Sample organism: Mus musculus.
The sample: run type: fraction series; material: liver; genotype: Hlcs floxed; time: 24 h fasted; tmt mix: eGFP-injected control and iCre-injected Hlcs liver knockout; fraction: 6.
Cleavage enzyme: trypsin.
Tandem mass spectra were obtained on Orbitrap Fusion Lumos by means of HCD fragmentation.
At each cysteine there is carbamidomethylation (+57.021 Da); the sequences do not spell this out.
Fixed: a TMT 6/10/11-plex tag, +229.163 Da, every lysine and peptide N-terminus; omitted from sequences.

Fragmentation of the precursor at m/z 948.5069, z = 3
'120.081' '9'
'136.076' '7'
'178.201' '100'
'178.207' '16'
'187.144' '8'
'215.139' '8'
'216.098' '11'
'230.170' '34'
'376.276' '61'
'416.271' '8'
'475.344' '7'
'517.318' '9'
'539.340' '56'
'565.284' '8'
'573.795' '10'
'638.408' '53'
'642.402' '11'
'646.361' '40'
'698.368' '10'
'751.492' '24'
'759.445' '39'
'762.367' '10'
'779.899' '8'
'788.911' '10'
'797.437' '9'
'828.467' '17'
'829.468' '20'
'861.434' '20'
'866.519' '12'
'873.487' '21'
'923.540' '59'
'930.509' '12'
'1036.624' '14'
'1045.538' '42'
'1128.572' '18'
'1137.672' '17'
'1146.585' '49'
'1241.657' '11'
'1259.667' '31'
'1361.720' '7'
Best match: SVTELNGDTITNTMTLGDIVYK - confident, 99%
Precursor mass error: -1.8 ppm | Matched intensity: 70% | Protein match: Fatty acid-binding protein, liver (Fabp1, P12710) | Residues: 100-121 | Protein's organism: Mus musculus | Order not shown by the fragments: S1-V2, T11-M14
Explained peaks:
'120.081' '9' ?
'136.076' '7' immonium Y
'178.201' '100' ?
'178.207' '16' ?
'187.144' '8' int TI-CO
'215.139' '8' int TI
'216.098' '11' int TN
'230.170' '34' tag ion
'376.276' '61' y1
'416.271' '8' b2
'475.344' '7' ?
'517.318' '9' b3
'539.340' '56' y2
'565.284' '8' ?
'573.795' '10' ?
'638.408' '53' y3
'642.402' '11' ?
'646.361' '40' b4
'698.368' '10' ?
'751.492' '24' y4
'759.445' '39' b5
'762.367' '10' ?
'779.899' '8' ?
'788.911' '10' ?
'797.437' '9' ?
'828.467' '17' ?
'829.468' '20' ?
'861.434' '20' ?
'866.519' '12' y5
'873.487' '21' b6
'923.540' '59' y6
'930.509' '12' b7
'1036.624' '14' y7
'1045.538' '42' b8
'1128.572' '18' b9-H2O
'1137.672' '17' y8
'1146.585' '49' b9
'1241.657' '11' b10-H2O
'1259.667' '31' b10
'1361.720' '7' ?